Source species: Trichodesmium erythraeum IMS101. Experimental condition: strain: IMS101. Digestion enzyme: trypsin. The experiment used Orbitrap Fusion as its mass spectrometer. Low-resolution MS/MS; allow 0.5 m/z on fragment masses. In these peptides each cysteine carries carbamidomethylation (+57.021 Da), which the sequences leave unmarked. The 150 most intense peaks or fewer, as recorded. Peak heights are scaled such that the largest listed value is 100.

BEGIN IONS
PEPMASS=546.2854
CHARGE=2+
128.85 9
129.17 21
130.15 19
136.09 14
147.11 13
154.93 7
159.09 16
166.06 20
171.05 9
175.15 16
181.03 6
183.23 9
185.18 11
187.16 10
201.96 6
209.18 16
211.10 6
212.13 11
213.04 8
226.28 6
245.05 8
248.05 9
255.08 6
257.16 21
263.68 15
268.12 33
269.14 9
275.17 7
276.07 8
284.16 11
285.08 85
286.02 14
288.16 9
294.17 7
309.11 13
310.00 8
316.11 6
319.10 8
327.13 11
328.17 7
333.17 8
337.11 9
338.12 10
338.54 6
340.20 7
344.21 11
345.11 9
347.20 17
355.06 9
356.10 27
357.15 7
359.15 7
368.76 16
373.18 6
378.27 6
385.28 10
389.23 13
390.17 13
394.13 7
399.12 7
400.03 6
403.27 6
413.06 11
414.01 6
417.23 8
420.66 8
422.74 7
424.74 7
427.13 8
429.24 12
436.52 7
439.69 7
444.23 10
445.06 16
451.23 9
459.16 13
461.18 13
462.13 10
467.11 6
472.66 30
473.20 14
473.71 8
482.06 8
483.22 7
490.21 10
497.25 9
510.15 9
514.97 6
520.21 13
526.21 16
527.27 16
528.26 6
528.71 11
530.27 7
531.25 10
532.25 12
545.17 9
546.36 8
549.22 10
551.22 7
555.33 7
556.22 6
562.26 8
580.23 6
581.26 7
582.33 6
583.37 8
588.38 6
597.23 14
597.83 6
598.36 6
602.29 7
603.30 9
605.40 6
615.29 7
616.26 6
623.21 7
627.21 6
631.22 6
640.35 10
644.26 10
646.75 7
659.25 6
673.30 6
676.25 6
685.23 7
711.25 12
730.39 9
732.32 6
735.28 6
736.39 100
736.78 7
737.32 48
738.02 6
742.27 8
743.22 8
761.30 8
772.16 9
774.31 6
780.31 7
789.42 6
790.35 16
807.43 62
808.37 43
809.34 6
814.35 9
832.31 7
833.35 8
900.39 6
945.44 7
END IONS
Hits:
* FHAGFANSLK (0.99)
Chemical formula: C51H74N14O13; Theoretical neutral mass: 1090.5560 Da; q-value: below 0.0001; Residues whose order the peaks leave open: none
Fragment matches:
147.11,y1
347.20,y3
461.18,y4
532.25,y5
736.39,y7
807.43,y8
472.66,y9++
285.08,b2
356.10,b3
413.06,b4
631.22,b6
832.31,b8
945.44,b9
444.23,y4-NH3
789.42,y8-H2O
790.35,y8-NH3
338.12,b3-H2O
814.35,b8-H2O
257.16,a2
357.15,b3 iso1